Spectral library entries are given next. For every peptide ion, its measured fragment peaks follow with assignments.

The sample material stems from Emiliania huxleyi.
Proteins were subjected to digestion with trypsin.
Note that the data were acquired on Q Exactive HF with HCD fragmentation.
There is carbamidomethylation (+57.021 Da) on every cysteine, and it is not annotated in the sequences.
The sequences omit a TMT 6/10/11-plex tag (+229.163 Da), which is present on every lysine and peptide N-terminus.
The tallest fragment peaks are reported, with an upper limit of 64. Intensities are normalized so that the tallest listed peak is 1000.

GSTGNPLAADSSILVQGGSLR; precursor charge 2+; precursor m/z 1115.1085
115.087; 47 / 141.102; 39 / 158.092; 103 [y1-NH3]
169.097; 47 / 173.129; 45 / 173.150; 41
175.119; 270 [y1] / 176.160; 37 / 183.149; 134 [PL-CO internal]
186.153; 102 / 188.160; 28 / 211.144; 46 [PL internal]
230.170; 691 [whole tag] / 230.177; 37 / 240.135; 29
248.181; 32 / 259.197; 123 [a1] / 263.138; 29
270.145; 42 / 282.182; 34 [PLA internal] / 287.192; 273 [b1]
288.203; 37 [y2] / 316.151; 92 / 344.213; 28
346.229; 221 [a2] / 363.685; 32 / 372.198; 115
374.224; 304 [b2] / 428.740; 159 / 431.246; 49
432.257; 45 [y4] / 447.276; 208 [a3] / 455.746; 36
457.262; 47 [b3-H2O] / 464.259; 159 / 468.246; 35 [PLAAD internal]
475.272; 147 [b3] / 489.278; 136 [y5] / 504.299; 41 [a4]
532.293; 262 [b4] / 539.294; 34 / 556.228; 31
600.311; 54 [y6-NH3] / 601.314; 251 / 617.338; 111 [y6]
618.341; 396 [a5] / 629.687; 31 / 640.331; 29
645.334; 44 / 646.336; 1000 [b5] / 666.883; 30
716.407; 59 [y7] / 828.478; 183 [a7] / 832.471; 28
856.474; 239 [b7] / 856.515; 39 / 927.511; 188 [b8]
1029.601; 36 [y10] / 1256.455; 34 / 1407.514; 203
1583.872; 58 [y16] / 1604.252; 30 / 1634.081; 36
1954.504; 32
Confidence in the match: 99%

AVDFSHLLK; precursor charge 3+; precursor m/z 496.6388
110.072; 1000 [immonium H] / 120.081; 184 [immonium F] / 136.076; 94
155.082; 23 / 159.092; 22 / 168.102; 23
173.150; 42 / 175.119; 67 / 176.160; 38
179.093; 47 / 185.165; 35 / 186.153; 53
188.160; 52 / 207.088; 21 [SH-H2O internal] / 220.133; 32
221.137; 42 / 223.156; 65 [HL-CO internal] / 225.098; 44 [SH internal]
229.167; 38 / 230.170; 828 [whole tag] / 243.666; 41
244.158; 32 / 248.128; 78 / 248.181; 277
249.132; 89 / 251.151; 60 [HL internal] / 273.213; 91 [a1]
301.208; 179 [b1] / 313.244; 23 / 315.259; 27
331.255; 21 / 343.254; 56 / 345.197; 30
359.249; 30 [y1-NH3] / 372.281; 31 [a2] / 376.276; 614 [y1]
377.239; 24 / 400.276; 104 [b2] / 414.292; 103
417.302; 23 / 429.738; 47 / 434.730; 44 [b6-H2O^2]
443.735; 30 [b6^2] / 463.308; 21 / 471.313; 30
485.329; 136 / 486.326; 22 / 487.308; 75 [y6^2]
488.357; 21 / 489.360; 481 [y2] / 501.323; 22
504.335; 127 / 515.303; 488 [b3] / 586.340; 214
602.444; 163 [y3] / 617.419; 48 / 634.378; 33 [a4]
661.345; 45 / 662.372; 149 [b4] / 699.424; 69
721.409; 34 [a5] / 731.393; 104 [b5-H2O] / 749.403; 158 [b5]
770.461; 68
Confidence in the match: 99%

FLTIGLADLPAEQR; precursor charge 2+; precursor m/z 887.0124
115.087; 54 / 116.071; 43 / 120.081; 164 [immonium F]
132.081; 31 / 136.076; 161 / 141.102; 66 [PA-CO internal]
155.082; 46 / 157.097; 52 / 158.093; 58 [y1-NH3]
159.092; 108 / 169.097; 81 [PA internal] / 169.134; 44
173.150; 53 / 175.119; 185 [y1] / 176.160; 53
181.098; 32 / 183.150; 80 [LP-CO internal] / 185.093; 30
186.153; 70 / 188.160; 97 / 197.129; 40 [LT-H2O internal]
201.124; 34 / 211.144; 31 [LP internal] / 212.104; 29
213.087; 48 / 215.139; 51 [LT internal] / 226.119; 29
228.135; 52 / 229.167; 54 / 230.171; 1000 [whole tag]
240.098; 52 / 248.181; 60 / 273.213; 30
279.134; 103 / 286.152; 51 [y2-NH3] / 288.203; 48
298.140; 53 [PAE internal] / 301.208; 63 / 303.178; 234 [y2]
343.254; 49 / 349.244; 193 [a1] / 359.214; 29
376.276; 291 / 377.239; 362 [b1] / 426.200; 36 [PAEQ internal]
447.314; 80 / 462.329; 60 [a2] / 473.330; 34
490.323; 172 [b2] / 546.383; 32 / 547.344; 56
563.375; 42 [a3] / 573.360; 86 [b3-H2O] / 583.283; 42 [y5-NH3]
591.371; 175 [b3] / 600.311; 57 [y5] / 657.450; 39
686.445; 30 [b4-H2O] / 713.395; 279 [y6] / 761.478; 89 [b5]
874.560; 38 [b6] / 1060.626; 62 [b8] / 1069.563; 33 [y10]
1405.465; 42
Confidence in the match: 99%

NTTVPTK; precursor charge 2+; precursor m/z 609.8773
110.072; 82 / 158.093; 30 / 169.134; 33
173.150; 86 / 175.119; 141 / 175.156; 34
176.160; 71 / 186.153; 76 / 188.160; 88
199.108; 22 [PT internal] / 219.147; 20 / 229.167; 38
230.170; 1000 [whole tag] / 247.197; 30 / 248.181; 60
285.135; 34 / 316.218; 78 [a1] / 331.218; 90
344.213; 216 [b1] / 347.714; 22 / 358.229; 29
359.213; 225 / 359.249; 21 [y1-NH3] / 361.711; 27
371.240; 125 / 376.276; 528 [y1] / 401.235; 43
417.249; 35 / 417.266; 83 [a2] / 419.261; 25
420.257; 34 / 427.251; 25 [b2-H2O] / 430.286; 52
443.282; 26 / 445.261; 137 [b2] / 458.281; 125
474.289; 21 / 477.324; 62 [y2] / 484.272; 30
486.287; 52 / 487.308; 33 / 502.282; 124
518.314; 50 [a3] / 528.298; 112 [b3-H2O] / 529.319; 81
530.350; 29 / 546.309; 318 [b3] / 556.366; 36 [y3-H2O]
573.378; 28 / 574.376; 662 [y3] / 585.356; 51
587.864; 27 / 600.354; 21 / 601.352; 34
617.382; 84 [a4] / 627.367; 90 [b4-H2O] / 645.377; 166 [b4]
673.445; 59 [y4] / 689.403; 65 / 760.440; 21
783.420; 37 / 842.445; 28 / 875.540; 27 [y6]
1061.626; 25
Confidence in the match: 99%

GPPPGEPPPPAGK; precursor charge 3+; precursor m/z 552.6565
110.072; 64 / 116.071; 43 / 141.102; 93 [PA-CO internal]
158.092; 42 / 167.118; 120 [PP-CO internal] / 169.097; 86 [PA internal]
170.060; 38 / 173.150; 77 / 175.119; 129
176.160; 62 / 178.629; 90 / 181.097; 49
186.153; 53 / 188.160; 69 / 192.626; 40
195.113; 169 [PP internal] / 211.144; 49 / 227.103; 78 [EP internal]
227.155; 68 / 229.167; 50 / 230.170; 1000 [whole tag]
241.152; 102 / 248.181; 138 / 259.197; 51 [a1]
273.212; 68 / 284.124; 91 [PGE internal] / 287.192; 299 [b1]
301.197; 592 [y4^2] / 310.176; 45 / 343.254; 50
345.197; 120 / 349.187; 55 [PPPG internal] / 349.724; 836 [y5^2]
353.182; 69 / 369.711; 82 / 376.276; 337 [y1]
381.177; 117 [PPGE internal] / 384.245; 292 [b2] / 398.250; 222 [y6^2]
402.219; 69 / 433.297; 383 [y2] / 446.777; 74 [y7^2]
450.235; 79 / 453.303; 83 [a3] / 475.345; 72
478.230; 108 [PPPGE internal] / 487.307; 54 [y3-NH3] / 490.319; 37
504.335; 333 [y3] / 509.964; 69 / 515.304; 51
558.309; 40 / 589.387; 73 / 601.387; 623 [y4]
629.347; 119 / 635.372; 155 [b5] / 698.440; 427 [y5]
728.413; 48 / 736.420; 110 [a6] / 759.494; 64
764.414; 191 [b6] / 946.553; 61 / 948.567; 92
949.564; 99
Confidence in the match: 99%